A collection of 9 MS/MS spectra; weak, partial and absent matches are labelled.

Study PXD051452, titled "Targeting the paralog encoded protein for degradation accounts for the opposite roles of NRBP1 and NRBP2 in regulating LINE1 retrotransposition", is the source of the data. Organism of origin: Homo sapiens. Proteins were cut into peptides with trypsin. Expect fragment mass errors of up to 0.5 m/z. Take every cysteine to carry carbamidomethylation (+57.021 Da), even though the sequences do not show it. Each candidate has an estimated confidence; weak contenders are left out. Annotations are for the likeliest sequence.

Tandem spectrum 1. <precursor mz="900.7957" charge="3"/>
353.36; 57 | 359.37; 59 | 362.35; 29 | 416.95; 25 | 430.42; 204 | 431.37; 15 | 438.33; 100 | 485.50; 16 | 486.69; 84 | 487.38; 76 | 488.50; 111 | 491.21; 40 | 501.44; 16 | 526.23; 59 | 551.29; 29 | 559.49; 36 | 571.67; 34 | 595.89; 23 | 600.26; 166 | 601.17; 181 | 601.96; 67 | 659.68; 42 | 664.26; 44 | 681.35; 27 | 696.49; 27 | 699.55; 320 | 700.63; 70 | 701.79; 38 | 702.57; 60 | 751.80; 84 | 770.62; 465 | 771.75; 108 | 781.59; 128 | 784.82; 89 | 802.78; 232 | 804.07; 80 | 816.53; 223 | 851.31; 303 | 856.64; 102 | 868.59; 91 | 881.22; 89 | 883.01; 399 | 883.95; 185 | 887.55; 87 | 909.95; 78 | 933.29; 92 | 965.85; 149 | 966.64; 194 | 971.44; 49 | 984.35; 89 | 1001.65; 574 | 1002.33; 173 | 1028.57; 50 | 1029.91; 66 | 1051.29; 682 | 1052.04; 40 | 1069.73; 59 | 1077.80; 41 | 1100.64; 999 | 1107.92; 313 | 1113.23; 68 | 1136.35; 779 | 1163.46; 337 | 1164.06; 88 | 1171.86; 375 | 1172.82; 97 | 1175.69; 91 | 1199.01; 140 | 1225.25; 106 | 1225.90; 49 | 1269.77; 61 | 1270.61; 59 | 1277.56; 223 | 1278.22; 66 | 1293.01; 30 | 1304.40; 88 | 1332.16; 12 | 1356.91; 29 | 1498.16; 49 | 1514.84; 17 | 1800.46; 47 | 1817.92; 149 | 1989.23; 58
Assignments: 430.42 y4; 501.44 y5 +A; 770.62 y8 +AVV; 1069.73 y11 +SVL; 1199.01 y12 +E; 1269.77 y13 +A; 551.29 y16+++ +DHE; 1107.92 y21++; 781.59 y22+++ +Q; 487.38 b4; 751.80 b13++; 816.53 b14++ +E; 1817.92 b16 +SV; 1100.64 b20++; 1136.35 b21++ +A; 1277.56 b24++ +AVL; 681.35 b6-H2O; 699.55 y7 or b6; 851.31 b15-H2O++ or b15-NH3++; 965.85 b17++ or y10-NH3; 1001.65 y19++ or b18++; 1051.29 y20++ or b19++; 1171.86 y22++ or b22++; 431.37 y4 isotope; 771.75 y8 isotope; 1270.61 y13 isotope
Peptide call: [Acetyl]-NAMQIVGFM[Oxidation]DHEAESVLAVVAAVLK, 65% / none of these, 35%

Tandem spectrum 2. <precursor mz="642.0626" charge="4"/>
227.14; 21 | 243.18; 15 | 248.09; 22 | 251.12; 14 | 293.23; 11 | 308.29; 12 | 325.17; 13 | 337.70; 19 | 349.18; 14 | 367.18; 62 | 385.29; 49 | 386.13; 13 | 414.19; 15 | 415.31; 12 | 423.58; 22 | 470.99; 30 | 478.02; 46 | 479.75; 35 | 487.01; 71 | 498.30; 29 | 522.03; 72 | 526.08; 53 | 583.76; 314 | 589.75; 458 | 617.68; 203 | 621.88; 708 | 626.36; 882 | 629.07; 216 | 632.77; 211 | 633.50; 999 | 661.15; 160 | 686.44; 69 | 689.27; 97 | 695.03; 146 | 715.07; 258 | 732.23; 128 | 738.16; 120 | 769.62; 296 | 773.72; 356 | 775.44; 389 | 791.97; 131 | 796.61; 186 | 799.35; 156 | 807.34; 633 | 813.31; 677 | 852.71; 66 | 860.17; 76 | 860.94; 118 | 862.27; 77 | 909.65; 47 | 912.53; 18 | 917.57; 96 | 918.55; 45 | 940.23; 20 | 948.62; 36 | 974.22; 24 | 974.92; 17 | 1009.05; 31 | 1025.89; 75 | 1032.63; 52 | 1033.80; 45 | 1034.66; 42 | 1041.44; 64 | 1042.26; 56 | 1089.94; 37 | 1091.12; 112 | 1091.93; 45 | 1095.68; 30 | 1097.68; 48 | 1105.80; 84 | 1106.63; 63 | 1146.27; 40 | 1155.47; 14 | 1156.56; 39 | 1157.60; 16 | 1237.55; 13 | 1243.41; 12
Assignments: 248.09 y2 +TK; 385.29 y3 +H; 498.30 y4 +I; 732.23 y6 +M[Oxidation]S; 589.75 y15+++; 948.62 y16++ +E; 1041.44 y18++ +GE; 695.03 y18+++; 1105.80 y19++ +E; 775.44 y20+++ +L; 813.31 y21+++ +L; 799.35 b7; 686.44 b12++; 715.07 b13++ +G; 796.61 b14++ +M[Dioxidation]; 917.57 b16++ +QN; 661.15 b17+++ +M[Oxidation]; 1091.12 b19++ +SI; 773.72 b20+++ +H; 807.34 b21+++ +T; 769.62 y20-H2O+++; 386.13 y3 isotope
Peptide call: KLLEGEESRLESGM[Dioxidation]QNM[Oxidation]SIHTK, 85% / none of these, 15%
Formula: C104H177N31O40S2; Backbone bonds with an ion: 15 of 21

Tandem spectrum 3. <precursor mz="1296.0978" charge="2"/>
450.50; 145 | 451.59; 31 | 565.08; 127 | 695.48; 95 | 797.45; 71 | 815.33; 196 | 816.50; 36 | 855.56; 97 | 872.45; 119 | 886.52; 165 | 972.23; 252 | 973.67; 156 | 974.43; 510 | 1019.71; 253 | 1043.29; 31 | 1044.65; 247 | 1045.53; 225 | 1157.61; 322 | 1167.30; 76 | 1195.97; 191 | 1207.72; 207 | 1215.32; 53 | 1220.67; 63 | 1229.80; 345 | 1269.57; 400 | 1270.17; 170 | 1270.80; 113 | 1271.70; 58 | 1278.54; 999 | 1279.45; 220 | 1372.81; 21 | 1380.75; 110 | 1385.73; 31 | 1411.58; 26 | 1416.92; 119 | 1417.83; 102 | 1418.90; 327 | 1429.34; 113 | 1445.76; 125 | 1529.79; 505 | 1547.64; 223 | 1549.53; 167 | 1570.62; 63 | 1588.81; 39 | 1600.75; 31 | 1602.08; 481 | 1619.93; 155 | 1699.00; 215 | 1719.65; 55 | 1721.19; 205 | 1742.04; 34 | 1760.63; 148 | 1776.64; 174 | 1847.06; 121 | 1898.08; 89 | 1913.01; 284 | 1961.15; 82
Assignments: 450.50 y4; 565.08 y5 +D; 872.45 y8 +GSY; 973.67 y9 +T; 1044.65 y10 +A; 1157.61 y11 +L; 1961.15 y18; 1220.67 b11; 1547.64 b14 +TLL; 1719.65 b16 +AT; 1776.64 b17 +G; 797.45 y7-H2O; 1411.58 y14-NH3; 1229.80 y23-H2O++; 1529.79 b14-H2O; 1600.75 b15-H2O; 815.33 y7 or b7-H2O; 451.59 y4 isotope
Peptide call: DVTSLDW[Oxidation]NSEGTLLATGSYDGFAR, 35% / none of these, 65%

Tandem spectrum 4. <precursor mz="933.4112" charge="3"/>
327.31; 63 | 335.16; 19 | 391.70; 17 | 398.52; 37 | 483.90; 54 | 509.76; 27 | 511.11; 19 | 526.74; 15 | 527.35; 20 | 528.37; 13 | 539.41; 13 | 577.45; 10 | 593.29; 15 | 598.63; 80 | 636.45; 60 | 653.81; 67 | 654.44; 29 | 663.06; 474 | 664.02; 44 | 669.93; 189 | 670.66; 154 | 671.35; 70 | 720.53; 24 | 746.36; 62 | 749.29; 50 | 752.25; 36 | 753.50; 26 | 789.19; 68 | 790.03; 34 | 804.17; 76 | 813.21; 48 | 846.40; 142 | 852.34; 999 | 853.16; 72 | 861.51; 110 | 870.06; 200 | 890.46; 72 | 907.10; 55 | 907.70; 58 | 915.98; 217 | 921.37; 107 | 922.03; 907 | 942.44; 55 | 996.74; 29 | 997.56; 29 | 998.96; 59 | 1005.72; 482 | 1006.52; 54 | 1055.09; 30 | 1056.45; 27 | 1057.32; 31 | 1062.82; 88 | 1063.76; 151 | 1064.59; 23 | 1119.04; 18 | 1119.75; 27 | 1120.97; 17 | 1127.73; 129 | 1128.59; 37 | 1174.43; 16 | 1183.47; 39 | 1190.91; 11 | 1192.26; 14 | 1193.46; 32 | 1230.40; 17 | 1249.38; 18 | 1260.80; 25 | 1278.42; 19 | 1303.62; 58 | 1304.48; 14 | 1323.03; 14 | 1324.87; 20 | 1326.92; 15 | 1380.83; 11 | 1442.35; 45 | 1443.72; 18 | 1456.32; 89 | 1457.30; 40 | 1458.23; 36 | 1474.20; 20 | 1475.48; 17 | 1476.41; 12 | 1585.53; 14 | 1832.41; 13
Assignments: 327.31 y5++; 483.90 y8++ +GQQ; 598.63 y10++ +TQ; 663.06 y11++ +E; 720.53 y12++ +D; 813.21 y14++ +QG; 870.06 y15++ +N; 1005.72 y17++ +KE[Methyl]; 670.66 y17+++; 1062.82 y18++ +D; 1127.73 y19++ +E; 752.25 y19+++; 852.34 y22+++ +GNE; 789.19 b7; 636.45 y5-NH3; 1303.62 b23-H2O++; 846.40 y22-H2O+++ or y22-NH3+++; 790.03 b7 isotope
Peptide call: EDGNEEDKE[Methyl]NQGDETQGQQPPQRR, 70% / EDGNEEDK[Methyl]ENQGDETQGQQPPQRR, 15% / none of these, 15%
Too few site-determining ions to place the modification firmly.

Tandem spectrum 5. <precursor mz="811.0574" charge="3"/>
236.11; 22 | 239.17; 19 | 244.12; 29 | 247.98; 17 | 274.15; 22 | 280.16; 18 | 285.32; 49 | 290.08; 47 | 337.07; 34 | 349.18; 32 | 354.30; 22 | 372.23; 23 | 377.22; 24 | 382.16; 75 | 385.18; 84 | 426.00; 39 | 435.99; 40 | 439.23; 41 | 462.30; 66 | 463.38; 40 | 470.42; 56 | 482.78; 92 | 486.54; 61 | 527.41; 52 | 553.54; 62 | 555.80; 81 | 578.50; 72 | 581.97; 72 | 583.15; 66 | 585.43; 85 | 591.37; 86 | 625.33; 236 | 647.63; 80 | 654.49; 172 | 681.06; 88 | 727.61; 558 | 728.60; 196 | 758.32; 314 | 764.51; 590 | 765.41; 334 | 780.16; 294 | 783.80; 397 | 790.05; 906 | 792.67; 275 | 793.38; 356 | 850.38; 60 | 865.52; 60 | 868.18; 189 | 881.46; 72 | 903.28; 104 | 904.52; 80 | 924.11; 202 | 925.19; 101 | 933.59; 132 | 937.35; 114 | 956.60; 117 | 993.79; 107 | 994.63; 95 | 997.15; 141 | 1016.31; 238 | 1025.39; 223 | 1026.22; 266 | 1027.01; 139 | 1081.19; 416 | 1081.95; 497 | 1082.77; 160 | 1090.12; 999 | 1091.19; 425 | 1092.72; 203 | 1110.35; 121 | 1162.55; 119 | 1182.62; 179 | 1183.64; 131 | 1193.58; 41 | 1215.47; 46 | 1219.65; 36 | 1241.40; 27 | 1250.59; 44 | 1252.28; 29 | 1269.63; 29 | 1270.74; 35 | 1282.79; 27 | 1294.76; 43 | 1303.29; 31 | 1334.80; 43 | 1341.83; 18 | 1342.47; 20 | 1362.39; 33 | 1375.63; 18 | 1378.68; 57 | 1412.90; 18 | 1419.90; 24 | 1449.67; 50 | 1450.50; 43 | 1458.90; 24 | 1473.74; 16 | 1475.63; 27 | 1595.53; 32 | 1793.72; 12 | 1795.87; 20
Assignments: 385.18 y3 +HTK; 585.43 y5 +SI; 1162.55 y10; 581.97 y10++; 625.33 y11++ +S; 1378.68 y12 +E; 868.18 y15++ +SRL; 997.15 y17++ +EE; 1025.39 y18++ +G; 1090.12 y19++ +E; 382.16 b3 +[Delta:H(2)C(2)]-LLE; 439.23 b4 +G; 527.41 b9++; 1182.62 b10 +E; 1269.63 b11 +S; 793.38 b14++ +GMQ; 850.38 b15++ +N; 924.11 b16++ +M[Oxidation]; 1092.72 b19++ +SIH; 956.60 y8-H2O; 681.06 y12-H2O++; 1081.19 y19-H2O++; 354.30 a3; 1183.64 b10 isotope
Peptide call: [Delta:H(2)C(2)]-LLEGEESRLESGMQNM[Oxidation]SIHTK, 80% / none of these, 20%

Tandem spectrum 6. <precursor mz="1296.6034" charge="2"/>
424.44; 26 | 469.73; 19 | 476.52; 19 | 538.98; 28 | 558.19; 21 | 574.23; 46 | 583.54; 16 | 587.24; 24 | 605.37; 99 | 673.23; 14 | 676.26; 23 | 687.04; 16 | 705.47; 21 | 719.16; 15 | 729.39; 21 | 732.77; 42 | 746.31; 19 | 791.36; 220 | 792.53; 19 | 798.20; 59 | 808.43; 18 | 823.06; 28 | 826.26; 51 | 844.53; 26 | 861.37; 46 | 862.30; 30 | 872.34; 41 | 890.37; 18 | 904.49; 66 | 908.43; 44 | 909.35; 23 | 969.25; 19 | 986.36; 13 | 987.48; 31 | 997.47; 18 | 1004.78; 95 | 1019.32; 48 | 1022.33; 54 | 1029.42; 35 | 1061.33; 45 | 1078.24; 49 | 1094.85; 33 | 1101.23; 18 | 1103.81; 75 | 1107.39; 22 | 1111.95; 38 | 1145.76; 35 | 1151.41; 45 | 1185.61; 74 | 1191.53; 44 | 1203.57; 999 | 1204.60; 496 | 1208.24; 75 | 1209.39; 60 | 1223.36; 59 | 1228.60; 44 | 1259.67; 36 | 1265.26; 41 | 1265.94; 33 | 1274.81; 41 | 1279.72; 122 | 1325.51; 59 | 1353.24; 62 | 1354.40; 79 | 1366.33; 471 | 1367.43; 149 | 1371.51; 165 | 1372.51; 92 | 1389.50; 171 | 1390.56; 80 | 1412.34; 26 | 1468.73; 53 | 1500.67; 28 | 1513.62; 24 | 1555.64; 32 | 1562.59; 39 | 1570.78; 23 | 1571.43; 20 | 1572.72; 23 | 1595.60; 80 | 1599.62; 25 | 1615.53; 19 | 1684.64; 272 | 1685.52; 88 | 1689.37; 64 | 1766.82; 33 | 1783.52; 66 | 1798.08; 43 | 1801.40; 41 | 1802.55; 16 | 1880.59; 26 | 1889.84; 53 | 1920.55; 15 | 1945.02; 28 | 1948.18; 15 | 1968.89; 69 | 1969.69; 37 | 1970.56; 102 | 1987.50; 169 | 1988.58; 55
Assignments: 605.37 y4; 791.36 y6 +SV; 904.49 y7 +I; 1019.32 y8 +D; 1203.57 y10 +PS; 1366.33 y11 +Y; 1513.62 y12 +F; 1570.78 y13 +G; 1684.64 y14 +N; 1945.02 y16 +M[Oxidation]I; 908.43 b8; 1022.33 b9 +N; 1389.50 b12 +GFY; 587.24 y4-H2O; 1185.61 y10-H2O; 890.37 b8-H2O; 1061.33 b10-H2O; 1371.51 b12-H2O; 1468.73 b13-H2O; 1555.64 b14-H2O; 792.53 y6 isotope; 909.35 b8 isotope; 1204.60 y10 isotope; 1367.43 y11 isotope; 1390.56 b12 isotope; 1685.52 y14 isotope
Peptide call: SVSLTCM[Oxidation]INGFYPSDISVEWE[Methyl]K, 55% / SVSLTCM[Oxidation]INGFYPSDISVE[Methyl]WEK, 30% / none of these, 15%
Too few site-determining ions to place the modification firmly.

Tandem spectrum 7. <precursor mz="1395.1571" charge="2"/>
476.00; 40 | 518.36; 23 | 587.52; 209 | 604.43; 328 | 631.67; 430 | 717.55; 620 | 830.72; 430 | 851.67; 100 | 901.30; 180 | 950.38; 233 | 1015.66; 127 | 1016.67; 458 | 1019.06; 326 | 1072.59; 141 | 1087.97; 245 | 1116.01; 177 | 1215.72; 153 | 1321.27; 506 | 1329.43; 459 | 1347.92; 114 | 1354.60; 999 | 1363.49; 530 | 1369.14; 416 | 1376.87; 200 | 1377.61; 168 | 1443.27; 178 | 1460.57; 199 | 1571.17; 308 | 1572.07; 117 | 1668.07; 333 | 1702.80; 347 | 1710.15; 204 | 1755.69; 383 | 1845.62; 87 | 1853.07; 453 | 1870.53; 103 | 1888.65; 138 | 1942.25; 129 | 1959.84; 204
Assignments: 604.43 y5; 717.55 y6 +L; 830.72 y7 +L; 1016.67 y9 +DA; 1087.97 y10 +A; 1215.72 y11 +Q; 1571.17 y14 +QLN; 1116.01 y20++; 631.67 b5; 1347.92 b11; 1460.57 b12 +L; 1702.80 b14 +NQ; 1888.65 b16 +AD; 1959.84 b17 +A; 587.52 y5-NH3; 1072.59 b9-H2O; 1572.07 y14 isotope
Peptide call: [Acetyl]-LQM[Oxidation]EAGLCEEQLNQADALLQSDVR, 70% / none of these, 30%

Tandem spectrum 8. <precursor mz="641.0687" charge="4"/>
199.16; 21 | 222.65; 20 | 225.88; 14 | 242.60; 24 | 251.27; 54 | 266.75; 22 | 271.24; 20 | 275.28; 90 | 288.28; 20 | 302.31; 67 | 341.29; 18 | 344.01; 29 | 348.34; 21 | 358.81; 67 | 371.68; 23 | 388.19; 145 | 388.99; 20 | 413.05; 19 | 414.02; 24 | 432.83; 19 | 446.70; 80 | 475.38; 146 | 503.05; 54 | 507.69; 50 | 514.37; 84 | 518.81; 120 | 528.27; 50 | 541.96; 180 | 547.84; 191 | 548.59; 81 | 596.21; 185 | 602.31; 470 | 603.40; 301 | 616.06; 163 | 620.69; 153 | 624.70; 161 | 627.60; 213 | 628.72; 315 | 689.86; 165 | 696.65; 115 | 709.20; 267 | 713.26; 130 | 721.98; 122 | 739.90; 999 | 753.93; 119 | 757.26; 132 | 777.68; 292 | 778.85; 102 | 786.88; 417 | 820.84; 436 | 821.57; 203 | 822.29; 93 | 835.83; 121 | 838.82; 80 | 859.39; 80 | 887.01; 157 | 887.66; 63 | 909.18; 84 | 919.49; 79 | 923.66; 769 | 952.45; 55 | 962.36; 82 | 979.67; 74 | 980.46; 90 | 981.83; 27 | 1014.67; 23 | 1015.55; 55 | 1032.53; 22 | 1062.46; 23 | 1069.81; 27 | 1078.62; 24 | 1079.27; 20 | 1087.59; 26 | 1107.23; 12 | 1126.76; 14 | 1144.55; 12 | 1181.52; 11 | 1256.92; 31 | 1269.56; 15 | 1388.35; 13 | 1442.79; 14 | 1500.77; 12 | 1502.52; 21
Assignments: 275.28 y3 +AGK; 388.19 y4 +L; 475.38 y5 +S; 302.31 y6++ +Q; 358.81 y7++ +L; 689.86 y12++; 753.93 y13++ +Q; 503.05 y13+++; 835.83 y14++ +Y; 909.18 y15++ +M[Oxidation]; 952.45 y16++ +S; 222.65 b4++; 446.70 b8++; 528.27 b9++ +Y; 713.26 b12++ +QIK; 923.66 b15++ +YEE; 616.06 b15+++; 980.46 b16++ +L; 696.65 b17+++ +Q; 1087.59 b18++ +S; 786.88 b20+++ +LA; 1078.62 b18-H2O++
Peptide call: SRAEAE[Methyl]SM[Oxidation]YQIKYEELQSLAGK, 55% / SRAE[Methyl]AESM[Oxidation]YQIKYEELQSLAGK, 25% / SR[Methyl]AEAESM[Oxidation]YQIKYEELQSLAGK, 5% / none of these, 15%
Too few site-determining ions to place the modification firmly.

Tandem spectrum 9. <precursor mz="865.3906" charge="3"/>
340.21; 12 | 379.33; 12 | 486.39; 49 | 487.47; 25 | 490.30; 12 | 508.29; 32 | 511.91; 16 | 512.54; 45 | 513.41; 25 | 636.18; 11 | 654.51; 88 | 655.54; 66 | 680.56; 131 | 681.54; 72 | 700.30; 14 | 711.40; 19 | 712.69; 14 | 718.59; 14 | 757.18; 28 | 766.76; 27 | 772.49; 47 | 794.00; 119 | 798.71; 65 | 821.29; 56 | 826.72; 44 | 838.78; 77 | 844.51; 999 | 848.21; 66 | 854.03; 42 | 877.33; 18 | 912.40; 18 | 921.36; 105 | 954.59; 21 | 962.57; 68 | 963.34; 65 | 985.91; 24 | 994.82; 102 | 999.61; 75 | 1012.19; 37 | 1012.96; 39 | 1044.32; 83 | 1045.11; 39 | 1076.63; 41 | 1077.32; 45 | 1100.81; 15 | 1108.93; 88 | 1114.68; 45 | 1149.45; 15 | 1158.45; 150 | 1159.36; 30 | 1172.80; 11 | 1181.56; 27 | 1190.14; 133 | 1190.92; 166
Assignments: 999.61 y8; 1114.68 y9 +D; 757.18 y12++ +NRK; 921.36 y15++ +AEQ; 994.82 y16++ +M[Oxidation]; 1044.32 y17++ +V; 1108.93 y18++ +E; 1190.14 y19++ +Y; 794.00 y19+++; 508.29 b4; 954.59 b8; 1158.45 b19-NH3++ or b19-H2O++
Peptide call: SQYEVM[Oxidation]AEQNRKDAEAW[Dioxidation]FTSR, 75% / none of these, 25%